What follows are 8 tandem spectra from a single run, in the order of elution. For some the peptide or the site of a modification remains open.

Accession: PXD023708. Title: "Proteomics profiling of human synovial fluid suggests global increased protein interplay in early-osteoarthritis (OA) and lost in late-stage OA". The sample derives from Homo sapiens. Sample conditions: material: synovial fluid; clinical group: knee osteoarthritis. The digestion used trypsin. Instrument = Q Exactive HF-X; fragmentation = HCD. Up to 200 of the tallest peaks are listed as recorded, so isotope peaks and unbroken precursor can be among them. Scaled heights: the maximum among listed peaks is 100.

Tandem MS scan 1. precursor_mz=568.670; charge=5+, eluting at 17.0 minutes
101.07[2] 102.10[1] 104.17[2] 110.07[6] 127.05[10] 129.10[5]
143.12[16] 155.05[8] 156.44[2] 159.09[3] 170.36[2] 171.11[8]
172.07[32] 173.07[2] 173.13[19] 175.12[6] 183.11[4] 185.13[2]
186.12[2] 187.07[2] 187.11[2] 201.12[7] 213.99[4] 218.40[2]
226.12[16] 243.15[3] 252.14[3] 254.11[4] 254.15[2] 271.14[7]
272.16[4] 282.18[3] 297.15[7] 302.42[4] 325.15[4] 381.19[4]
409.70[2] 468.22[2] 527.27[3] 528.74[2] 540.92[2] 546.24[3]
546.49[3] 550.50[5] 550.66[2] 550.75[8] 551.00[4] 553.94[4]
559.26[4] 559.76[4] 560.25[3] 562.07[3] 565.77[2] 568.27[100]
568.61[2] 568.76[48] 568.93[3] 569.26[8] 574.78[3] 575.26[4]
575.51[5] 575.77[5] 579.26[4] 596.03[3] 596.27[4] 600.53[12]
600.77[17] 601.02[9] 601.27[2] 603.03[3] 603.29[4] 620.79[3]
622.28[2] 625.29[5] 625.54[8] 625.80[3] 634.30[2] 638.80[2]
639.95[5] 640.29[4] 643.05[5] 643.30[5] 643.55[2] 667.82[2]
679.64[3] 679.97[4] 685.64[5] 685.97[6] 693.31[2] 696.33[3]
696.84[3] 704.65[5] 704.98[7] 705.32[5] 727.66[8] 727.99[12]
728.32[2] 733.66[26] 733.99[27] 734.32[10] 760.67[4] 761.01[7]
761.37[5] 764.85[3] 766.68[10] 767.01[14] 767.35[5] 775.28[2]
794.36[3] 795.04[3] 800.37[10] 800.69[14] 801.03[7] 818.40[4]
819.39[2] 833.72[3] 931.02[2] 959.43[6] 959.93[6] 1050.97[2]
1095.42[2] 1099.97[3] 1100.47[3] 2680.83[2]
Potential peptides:
1) GNVAVTVSGHTC[Carbamidomethyl]QHWSAQTPH[Carbamidomethyl]THNR | 45%
2) GNVAVTVSGHTC[Carbamidomethyl]QH[Carbamidomethyl]WSAQTPHTHNR | 20%
Positional isomers that this scan does not fully resolve.
Ions assigned for the first candidate: Imm-Q 101.07, Imm-H 110.07, b2-NH3 155.05, Imm-W 159.09, b2 172.07, b2 isotope 173.07, y1 175.12, a3 243.15, b3-NH3 254.11, AVT-H2O internal 254.15, b3 271.14, AVT internal 272.16, b4-NH3 325.15, y6^2 409.70, y4 527.27, y10^2 603.29, y15^3 639.95, y15^3 isotope 640.29, y16^3 685.64, y16^3 isotope 685.97, y11^2 696.33, y11^2 isotope 696.84, y17^3 704.65, y17^3 isotope 704.98, y17^3 2nd isotope 705.32, y18^3 733.66, y18^3 isotope 733.99, y18^3 2nd isotope 734.32, y12^2 764.85, y19^3 766.68, y19^3 isotope 767.01, y19^3 2nd isotope 767.35, y20^3 800.37, y20^3 isotope 800.69, y20^3 2nd isotope 801.03, y6 818.40, y15^2 959.43, y15^2 isotope 959.93, b20-H2O^2 1050.97

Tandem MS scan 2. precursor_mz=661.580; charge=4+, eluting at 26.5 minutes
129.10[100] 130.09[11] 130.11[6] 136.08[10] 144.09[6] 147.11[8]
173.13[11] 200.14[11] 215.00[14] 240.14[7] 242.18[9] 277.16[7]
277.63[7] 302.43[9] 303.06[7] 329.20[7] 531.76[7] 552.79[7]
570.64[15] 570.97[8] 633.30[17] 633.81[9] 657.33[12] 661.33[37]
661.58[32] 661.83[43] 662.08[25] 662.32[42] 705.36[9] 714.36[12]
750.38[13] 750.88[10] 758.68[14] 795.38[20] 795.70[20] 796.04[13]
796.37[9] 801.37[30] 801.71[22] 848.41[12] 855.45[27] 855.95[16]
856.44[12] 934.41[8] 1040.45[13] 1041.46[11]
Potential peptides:
1) LKEC[Carbamidomethyl]C[Carbamidomethyl]DKPLLEK[Carbamidomethyl]SHC[Carbamidomethyl]IAEVEK | 20%
2) LKEC[Carbamidomethyl]C[Carbamidomethyl]DKPLLEKSH[Carbamidomethyl]C[Carbamidomethyl]IAEVEK | 15%
Positional isomers that this scan does not fully resolve.
Ions assigned for the first candidate: y1-H2O 129.10, y1-NH3 130.09, y1-H2O isotope 130.11, y1 147.11, b2 242.18, y14^3 570.64, y14^3 isotope 570.97, y20^4 633.30, p-NH3^4 657.33, p^4 661.58, p^4 isotope 661.83, p^4 2nd isotope 662.08, y12^2 750.38, y12^2 isotope 750.88, y19^3 801.37, y19^3 isotope 801.71, y7 848.41, y14^2 855.45, y14^2 isotope 855.95, b7 934.41

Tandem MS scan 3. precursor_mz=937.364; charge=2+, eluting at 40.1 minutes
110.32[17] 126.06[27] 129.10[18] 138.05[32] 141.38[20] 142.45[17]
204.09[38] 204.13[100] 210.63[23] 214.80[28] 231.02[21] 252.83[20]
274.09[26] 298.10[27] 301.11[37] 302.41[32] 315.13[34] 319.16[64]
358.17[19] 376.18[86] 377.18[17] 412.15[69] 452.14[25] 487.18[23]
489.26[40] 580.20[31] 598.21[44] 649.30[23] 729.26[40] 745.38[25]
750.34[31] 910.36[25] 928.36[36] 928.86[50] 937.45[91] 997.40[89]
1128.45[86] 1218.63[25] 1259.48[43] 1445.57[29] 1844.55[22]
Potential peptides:
1) QGEN[Deamidated]GQMMSC[Carbamidomethyl]TC[Carbamidomethyl]LGN[Deamidated]GK | 95%
Elemental formula: C70H116N22O30S4
Cleavages seen: 12 of 16
Protein match: Fibronectin (FN1, P02751)
Protein positions: 2358-2374
Protein's organism: Homo sapiens
Ions assigned: y1-H2O 129.10, y2 204.13, b3-NH3 298.10, N[Deamidated]GQ internal 301.11, b3 315.13, y3 319.16, y4 376.18, y4 isotope 377.18, b4-H2O 412.15, b5 487.18, y5 489.26, b6-NH3 598.21, y6 649.30, b7-NH3 729.26, y7 750.34, y8 910.36, p-H2O^2 928.36, p-NH3^2 928.86, y9 997.40, y10 1128.45, y11 1259.48

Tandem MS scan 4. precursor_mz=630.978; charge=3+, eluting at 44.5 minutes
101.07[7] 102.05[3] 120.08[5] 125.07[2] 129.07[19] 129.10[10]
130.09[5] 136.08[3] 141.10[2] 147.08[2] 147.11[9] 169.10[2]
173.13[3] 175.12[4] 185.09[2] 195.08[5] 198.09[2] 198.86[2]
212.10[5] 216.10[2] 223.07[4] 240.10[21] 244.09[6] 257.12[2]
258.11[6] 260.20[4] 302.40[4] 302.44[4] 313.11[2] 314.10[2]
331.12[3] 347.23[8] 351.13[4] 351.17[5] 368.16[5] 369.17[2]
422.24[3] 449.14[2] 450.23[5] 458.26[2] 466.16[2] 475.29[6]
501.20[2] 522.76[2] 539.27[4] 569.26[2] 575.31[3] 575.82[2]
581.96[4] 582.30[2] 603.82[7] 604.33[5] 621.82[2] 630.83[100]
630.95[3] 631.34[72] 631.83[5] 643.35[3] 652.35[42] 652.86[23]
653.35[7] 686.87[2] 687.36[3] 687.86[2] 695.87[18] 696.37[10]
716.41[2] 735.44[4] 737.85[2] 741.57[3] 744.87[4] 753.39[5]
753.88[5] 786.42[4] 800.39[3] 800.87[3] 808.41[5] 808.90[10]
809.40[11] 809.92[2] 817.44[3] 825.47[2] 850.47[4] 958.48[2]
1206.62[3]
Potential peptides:
1) EQQDSPGNK[Carbamidomethyl]DFLQSLK | 70%
Ions assigned: Imm-Q 101.07, a1 102.05, Imm-F 120.08, y1-H2O 129.10, y1-NH3 130.09, y1 147.11, SP internal 185.09, QS-H2O internal 198.09, QS internal 216.10, b2-H2O 240.10, QD internal 244.09, QQ internal 257.12, b2 258.11, y2 260.20, QDS-H2O internal 313.11, QDS internal 331.12, y3 347.23, b3-H2O 368.16, y4-NH3 458.26, y4 475.29, b4 501.20, PGNK[Carbamidomethyl]D internal 569.26, y9^2 575.31, y9^2 isotope 575.82, y10^2 603.82, y10^2 isotope 604.33, y11-H2O^2 643.35, y11^2 652.35, y11^2 isotope 652.86, y11^2 2nd isotope 653.35, y12-H2O^2 686.87, y12-NH3^2 687.36, y12-NH3^2 isotope 687.86, y12^2 695.87, y12^2 isotope 696.37, y6 735.44, y13-NH3^2 744.87, y13^2 753.39, y13^2 isotope 753.88, y14-H2O^2 808.41, y14-NH3^2 808.90, y14-NH3^2 isotope 809.40, y7 850.47

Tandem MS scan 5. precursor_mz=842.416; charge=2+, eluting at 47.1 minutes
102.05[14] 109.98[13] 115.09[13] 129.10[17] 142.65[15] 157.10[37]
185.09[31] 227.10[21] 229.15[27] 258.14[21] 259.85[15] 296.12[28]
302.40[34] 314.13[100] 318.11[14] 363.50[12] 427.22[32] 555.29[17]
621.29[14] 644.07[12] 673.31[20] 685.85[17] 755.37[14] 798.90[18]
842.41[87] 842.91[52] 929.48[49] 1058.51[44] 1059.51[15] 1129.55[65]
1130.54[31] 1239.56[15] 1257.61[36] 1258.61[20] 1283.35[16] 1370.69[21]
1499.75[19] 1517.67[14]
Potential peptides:
1) SPELQAEAK[Carbamidomethyl]SYFEK | 70%
Ions assigned: Imm-E 102.05, y1-H2O 129.10, a2 157.10, b2 185.09, PE internal 227.10, y2-H2O 258.14, b3-H2O 296.12, b3 314.13, b4 427.22, b5 555.29, y5 673.31, y11^2 685.85, b7 755.37, y13^2 798.90, p^2 842.41, p^2 isotope 842.91, y7 929.48, y8 1058.51, y8 isotope 1059.51, y9 1129.55, y10 1257.61, y10 isotope 1258.61, y11 1370.69, y12 1499.75

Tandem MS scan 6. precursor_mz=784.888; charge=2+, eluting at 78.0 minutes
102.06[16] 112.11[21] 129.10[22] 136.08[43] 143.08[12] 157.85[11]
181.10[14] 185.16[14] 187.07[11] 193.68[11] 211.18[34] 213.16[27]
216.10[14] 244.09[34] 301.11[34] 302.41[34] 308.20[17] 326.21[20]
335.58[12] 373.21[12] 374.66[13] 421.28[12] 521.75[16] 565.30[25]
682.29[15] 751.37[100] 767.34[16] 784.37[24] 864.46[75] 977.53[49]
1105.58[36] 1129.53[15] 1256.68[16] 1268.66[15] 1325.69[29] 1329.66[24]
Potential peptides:
1) NEGYQLLGEINYR | 99%
Elemental formula: C69H105N19O23
Cleavages seen: 7 of 12
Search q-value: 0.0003
Protein match: Complement factor H (CFH, P08603)
Protein positions: 115-127
Protein's organism: Homo sapiens
Specificity: one end was not made by the enzyme
Ions assigned: Imm-E 102.06, Imm-Y 136.08, EG internal 187.07, a2 216.10, b2 244.09, b3 301.11, y4 565.30, y6 751.37, y7 864.46, y8 977.53, y9 1105.58, y10 1268.66, y11 1325.69

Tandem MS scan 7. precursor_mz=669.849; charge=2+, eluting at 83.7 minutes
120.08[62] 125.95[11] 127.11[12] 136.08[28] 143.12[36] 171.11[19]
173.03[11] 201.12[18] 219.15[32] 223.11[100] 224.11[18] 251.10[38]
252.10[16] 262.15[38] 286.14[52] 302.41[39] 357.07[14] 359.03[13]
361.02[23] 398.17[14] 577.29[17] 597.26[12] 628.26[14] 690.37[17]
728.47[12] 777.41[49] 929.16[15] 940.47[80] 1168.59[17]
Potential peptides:
1) GIDIYSLTVDSR | 99%
Elemental formula: C58H95N15O21
Cleavages seen: 7 of 11
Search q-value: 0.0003
Protein match: Inter-alpha-trypsin inhibitor heavy chain H4 (ITIH4, Q14624)
Protein positions: 32-43
Protein's organism: Homo sapiens
Specificity: one end was not made by the enzyme
Ions assigned: Imm-Y 136.08, a2 143.12, b2 171.11, SL internal 201.12, YS-CO internal 223.11, YS-CO internal isotope 224.11, YS internal 251.10, y2 262.15, b3 286.14, y5 577.29, y6 690.37, y7 777.41, y8 940.47, y10 1168.59

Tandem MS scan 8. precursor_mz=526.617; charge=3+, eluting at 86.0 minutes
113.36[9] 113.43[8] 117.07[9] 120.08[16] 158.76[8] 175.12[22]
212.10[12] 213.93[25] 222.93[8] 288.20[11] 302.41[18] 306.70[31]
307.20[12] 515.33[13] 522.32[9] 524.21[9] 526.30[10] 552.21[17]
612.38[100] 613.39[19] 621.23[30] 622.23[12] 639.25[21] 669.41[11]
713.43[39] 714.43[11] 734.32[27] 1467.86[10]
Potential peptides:
1) GSPM[Oxidation]YSIITPNILR | 90%
2) GSP[Oxidation]MYSIITPNILR | 5%
Positional isomers that this scan does not fully resolve.
Elemental formula: C70H116N18O21S
Cleavages seen: 7 of 13
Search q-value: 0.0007
Protein match: Complement C3 (C3, P01024)
Protein positions: 22-35
Protein's organism: Homo sapiens
Specificity: one end was not made by the enzyme
Ions assigned for the first candidate: a2 117.07, y1 175.12, PN internal 212.10, y2 288.20, y5^2 306.70, y5^2 isotope 307.20, y4 515.33, a5 524.21, b5 552.21, y5 612.38, b6-H2O 621.23, b6 639.25, y6 713.43, y6 isotope 714.43, b7-H2O 734.32